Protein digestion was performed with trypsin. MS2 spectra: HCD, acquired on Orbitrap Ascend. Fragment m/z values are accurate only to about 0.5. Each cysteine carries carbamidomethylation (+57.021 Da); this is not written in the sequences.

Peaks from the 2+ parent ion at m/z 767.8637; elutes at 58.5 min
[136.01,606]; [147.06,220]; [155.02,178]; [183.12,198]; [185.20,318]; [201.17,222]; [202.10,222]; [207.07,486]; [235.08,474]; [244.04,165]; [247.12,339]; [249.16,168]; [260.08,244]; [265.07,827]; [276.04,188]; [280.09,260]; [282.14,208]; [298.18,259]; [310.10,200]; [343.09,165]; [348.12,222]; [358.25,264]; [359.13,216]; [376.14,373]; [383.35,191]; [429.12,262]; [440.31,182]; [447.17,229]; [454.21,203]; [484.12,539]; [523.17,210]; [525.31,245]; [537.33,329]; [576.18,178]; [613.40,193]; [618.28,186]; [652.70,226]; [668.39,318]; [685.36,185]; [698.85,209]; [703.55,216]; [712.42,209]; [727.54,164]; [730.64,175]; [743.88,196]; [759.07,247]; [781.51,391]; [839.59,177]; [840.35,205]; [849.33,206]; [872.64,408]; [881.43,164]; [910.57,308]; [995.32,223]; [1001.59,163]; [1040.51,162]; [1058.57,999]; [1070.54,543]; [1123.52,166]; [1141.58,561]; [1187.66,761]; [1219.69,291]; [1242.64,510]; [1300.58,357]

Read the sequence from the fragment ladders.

With m/z 767.8637 and charge 2+, the precursor has a neutral mass of 1533.713 Da.

Start at 19.018 (water plus a proton) and follow the y series from the C-terminus:
y? 185.20: +166.18 = an unresolved gap
y? 298.18: +112.98 = L/I
y? 484.12: +185.94 = W
y? 613.40: +129.28 = E
y? 712.42: +99.02 = V
y? 872.64: +160.22 = C(+57.02)
y? 1001.59: +128.95 = E
y? 1058.57: +56.98 = G
y? 1187.66: +129.09 = E
y? 1300.58: +112.92 = L/I
Delta (MH+ - last y): 234.14 = a gap (could be A + Y, or F + S, or H + P, or M(+15.99) + S, in either order)

For the b series, read from the N-terminus and start from a proton (1.007):
b2 235.08: +234.07 = a gap (could be A + Y, or F + S, or H + P, or M(+15.99) + S, in either order)
b3 348.12: +113.04 = L/I

What the steps support is {234.07}LEGECVEWL{166.18}; they leave the rest open. Each L may be isoleucine.

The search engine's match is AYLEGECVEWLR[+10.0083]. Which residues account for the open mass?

The gap of 234.07 is AY, calculated 234.100.
The gap of 166.18 is R[+10.0083], calculated 166.109.
Whole peptide: calculated 1533.716 Da, measured 1533.713.

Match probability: 99%
Peak annotations:
136.01 immonium Y
185.20 y1
207.07 a2
235.08 b2
280.09 y2-H2O
298.18 y2
348.12 b3
484.12 y3
613.40 y4
712.42 y5
759.07 precursor-H2O²⁺
872.64 y6
1001.59 y7
1040.51 y8-H2O
1058.57 y8
1187.66 y9
1300.58 y10